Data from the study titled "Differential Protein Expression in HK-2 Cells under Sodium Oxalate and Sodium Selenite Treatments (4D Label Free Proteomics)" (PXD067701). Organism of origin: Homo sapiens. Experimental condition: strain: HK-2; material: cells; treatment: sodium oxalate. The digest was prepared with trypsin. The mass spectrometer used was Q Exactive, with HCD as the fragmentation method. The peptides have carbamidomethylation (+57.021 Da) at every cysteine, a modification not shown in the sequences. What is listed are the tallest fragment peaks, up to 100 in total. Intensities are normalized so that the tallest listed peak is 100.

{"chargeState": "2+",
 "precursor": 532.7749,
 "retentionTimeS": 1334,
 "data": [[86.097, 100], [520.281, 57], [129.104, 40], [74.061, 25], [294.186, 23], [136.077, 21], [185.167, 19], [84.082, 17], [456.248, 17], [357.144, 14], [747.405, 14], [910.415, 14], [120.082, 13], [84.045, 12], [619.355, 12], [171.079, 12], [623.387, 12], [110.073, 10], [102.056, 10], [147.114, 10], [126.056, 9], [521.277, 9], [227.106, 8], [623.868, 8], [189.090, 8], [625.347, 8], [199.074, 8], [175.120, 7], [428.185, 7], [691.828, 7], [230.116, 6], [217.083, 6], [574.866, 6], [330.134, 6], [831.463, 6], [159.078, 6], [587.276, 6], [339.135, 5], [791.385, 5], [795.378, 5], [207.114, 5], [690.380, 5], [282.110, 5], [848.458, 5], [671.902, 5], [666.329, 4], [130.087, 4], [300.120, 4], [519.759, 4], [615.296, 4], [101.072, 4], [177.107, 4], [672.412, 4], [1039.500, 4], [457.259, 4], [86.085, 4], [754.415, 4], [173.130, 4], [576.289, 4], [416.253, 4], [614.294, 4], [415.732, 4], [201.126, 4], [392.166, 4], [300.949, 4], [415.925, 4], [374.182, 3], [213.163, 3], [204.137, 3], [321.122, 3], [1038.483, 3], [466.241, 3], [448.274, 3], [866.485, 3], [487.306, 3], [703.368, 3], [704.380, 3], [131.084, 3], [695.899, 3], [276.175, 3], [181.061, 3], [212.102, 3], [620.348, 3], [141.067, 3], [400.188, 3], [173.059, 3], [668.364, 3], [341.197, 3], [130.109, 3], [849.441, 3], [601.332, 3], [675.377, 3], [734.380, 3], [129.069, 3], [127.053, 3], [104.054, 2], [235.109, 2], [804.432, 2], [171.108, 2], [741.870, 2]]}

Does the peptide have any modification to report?
No reportable modification.

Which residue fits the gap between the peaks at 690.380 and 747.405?
Taking the difference yields 57.025, in agreement with glycine (G), residue mass 57.021.

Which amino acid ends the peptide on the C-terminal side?
That is lysine (K).

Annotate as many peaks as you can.
y1: 147.114
y2: 294.186
y4: 520.281
y5: 619.355
y6: 690.380
y7: 747.405
y8: 848.458
b2: 217.083
y1-H2O: 129.104
y1-NH3: 130.087
y2-H2O: 276.175
y5-H2O: 601.332
y8-H2O++: 415.732
b2-H2O: 199.074
b3-H2O: 300.120
b4-H2O: 357.144
b5-H2O: 428.185
a1: 102.056
a2: 189.090
internal TGA: 230.116
Imm-T: 74.061
Imm-E-H2O: 84.045
Imm-K-NH3: 84.082
Imm-F: 120.082
y1-H2O isotope: 130.109

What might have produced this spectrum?
ESTGAVPEFK - confident

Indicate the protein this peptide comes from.
Hydroxysteroid dehydrogenase-like protein 2 (HSDL2, Q6YN16), residues 286 to 295.

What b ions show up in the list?
b2.